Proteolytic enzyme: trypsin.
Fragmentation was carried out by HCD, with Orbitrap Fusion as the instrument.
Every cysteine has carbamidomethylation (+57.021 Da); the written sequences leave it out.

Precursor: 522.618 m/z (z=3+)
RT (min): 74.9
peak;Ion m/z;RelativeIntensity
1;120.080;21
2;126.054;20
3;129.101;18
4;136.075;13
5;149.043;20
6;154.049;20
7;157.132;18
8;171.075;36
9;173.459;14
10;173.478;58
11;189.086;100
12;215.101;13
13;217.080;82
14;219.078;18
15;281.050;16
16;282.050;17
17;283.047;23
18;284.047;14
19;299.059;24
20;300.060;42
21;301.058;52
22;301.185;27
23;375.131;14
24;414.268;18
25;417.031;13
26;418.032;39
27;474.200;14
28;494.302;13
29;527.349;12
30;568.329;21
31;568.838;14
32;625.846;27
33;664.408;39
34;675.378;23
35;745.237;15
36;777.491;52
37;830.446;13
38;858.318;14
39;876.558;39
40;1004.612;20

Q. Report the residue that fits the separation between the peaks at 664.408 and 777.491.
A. The difference is 113.083, which corresponds to leucine or isoleucine (L/I), residue mass 113.084.

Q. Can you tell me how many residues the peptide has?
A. It contains 14 residues.

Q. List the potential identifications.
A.
#1 SEVDMQVLHLLGPK, secure, 99%

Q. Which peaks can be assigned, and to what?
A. 301.185 (y_3), 414.268 (y_4), 527.349 (y_5), 664.408 (y_6), 777.491 (y_7), 876.558 (y_8), 1004.612 (y_9), 568.329 (y_10++), 625.846 (y_11++), 675.378 (y_12++), 217.080 (b_2), 129.101 (y_1-H2O), 494.302 (y_9-NH3++), 189.086 (a_2), 215.101 (internal-VD), 375.131 (internal-DMQ), 474.200 (internal-VDMQ)

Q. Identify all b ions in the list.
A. b2.